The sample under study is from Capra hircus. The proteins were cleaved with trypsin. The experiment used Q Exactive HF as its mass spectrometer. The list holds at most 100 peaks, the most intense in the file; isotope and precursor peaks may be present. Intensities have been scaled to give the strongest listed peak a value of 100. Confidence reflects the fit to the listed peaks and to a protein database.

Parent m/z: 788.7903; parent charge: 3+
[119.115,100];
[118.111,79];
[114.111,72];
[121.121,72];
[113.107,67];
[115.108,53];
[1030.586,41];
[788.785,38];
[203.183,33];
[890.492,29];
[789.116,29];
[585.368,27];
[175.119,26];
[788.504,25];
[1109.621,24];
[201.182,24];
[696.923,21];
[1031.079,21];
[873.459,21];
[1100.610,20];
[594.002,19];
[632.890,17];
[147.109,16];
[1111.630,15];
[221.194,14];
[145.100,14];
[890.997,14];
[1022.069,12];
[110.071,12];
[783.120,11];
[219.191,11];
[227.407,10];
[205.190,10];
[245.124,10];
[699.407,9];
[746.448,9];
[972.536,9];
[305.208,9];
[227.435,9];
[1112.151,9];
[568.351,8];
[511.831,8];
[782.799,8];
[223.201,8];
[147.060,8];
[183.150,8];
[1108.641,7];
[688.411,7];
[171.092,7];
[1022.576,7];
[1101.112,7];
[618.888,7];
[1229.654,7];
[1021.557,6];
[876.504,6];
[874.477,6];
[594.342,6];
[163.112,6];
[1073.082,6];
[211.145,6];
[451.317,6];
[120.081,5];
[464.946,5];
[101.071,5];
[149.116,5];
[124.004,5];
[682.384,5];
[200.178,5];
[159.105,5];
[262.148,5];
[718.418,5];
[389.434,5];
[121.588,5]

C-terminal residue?
Arginine, written R.

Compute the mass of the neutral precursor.
A neutral mass of 2363.349 Da follows from (m/z − 1.00728) × 3.

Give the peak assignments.
175.119 y1
262.148 y2
585.368 y5
699.407 y6
873.459 y7
972.536 y8
1100.610 y9
1229.654 y10
511.831 b3^2
632.890 b5^2
696.923 b6^2
746.448 b7^2
890.492 b9^2
245.124 y2-NH3
568.351 y5-NH3
682.384 y6-NH3
688.411 b6-NH3^2
782.799 p-H2O^3
783.120 p-NH3^3
101.071 immonium Q
113.107 tag reporter
114.111 tag reporter
115.108 tag reporter
118.111 tag reporter
119.115 tag reporter
121.121 tag reporter
890.997 b9^2 iso1

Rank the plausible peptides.
1. [+304.2054]-RK[+304.2054]ELEQVC[+71.0371]NPIISR [high]